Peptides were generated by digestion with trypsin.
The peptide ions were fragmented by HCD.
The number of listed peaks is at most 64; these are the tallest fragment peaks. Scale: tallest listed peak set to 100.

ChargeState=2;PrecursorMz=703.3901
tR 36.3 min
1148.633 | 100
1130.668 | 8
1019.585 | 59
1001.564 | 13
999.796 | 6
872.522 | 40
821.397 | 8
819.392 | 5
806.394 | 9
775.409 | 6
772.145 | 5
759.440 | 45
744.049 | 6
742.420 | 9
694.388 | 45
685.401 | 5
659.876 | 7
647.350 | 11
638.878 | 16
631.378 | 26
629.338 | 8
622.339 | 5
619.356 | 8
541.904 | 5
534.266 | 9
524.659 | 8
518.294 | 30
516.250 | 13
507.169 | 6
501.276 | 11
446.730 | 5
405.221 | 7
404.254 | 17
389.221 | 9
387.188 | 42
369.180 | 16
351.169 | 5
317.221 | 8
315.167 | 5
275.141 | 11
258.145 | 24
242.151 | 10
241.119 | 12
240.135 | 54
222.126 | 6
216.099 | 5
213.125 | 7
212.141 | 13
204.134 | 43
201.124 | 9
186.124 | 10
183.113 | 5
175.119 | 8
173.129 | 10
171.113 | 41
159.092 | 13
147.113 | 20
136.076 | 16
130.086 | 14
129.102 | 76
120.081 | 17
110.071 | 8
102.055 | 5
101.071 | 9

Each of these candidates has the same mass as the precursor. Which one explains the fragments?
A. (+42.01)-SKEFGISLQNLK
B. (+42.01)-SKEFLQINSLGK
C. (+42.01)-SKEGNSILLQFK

B, (+42.01)-SKEFLQINSLGK. b and y ions matched to peaks: 8 for A, 16 for B and 6 for C.

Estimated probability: 99%
Peaks accounted for:
immonium Q	101.071
a1	102.055
immonium F	120.081
y1-H2O	129.102
y1-NH3	130.086
y1	147.113
int. LG	171.113
int. SL-CO	173.129
int. SL-H2O	183.113
y2-H2O	186.124
int. SL	201.124
y2	204.134
b2-H2O	240.135
b2-NH3	241.119
int. LQ	242.151
b2	258.145
int. INS	315.167
y3	317.221
b3-H2O	369.180
b3	387.188
int. FLQ	389.221
y4	404.254
y5-NH3	501.276
b4-H2O	516.250
y5	518.294
b4	534.266
b5-H2O	629.338
y6	631.378
y11^2	638.878
b5	647.350
precursor-H2O^2	694.388
y7-NH3	742.420
y7	759.440
b6	775.409
y8	872.522
y9-H2O	1001.564
y9	1019.585
y10	1148.633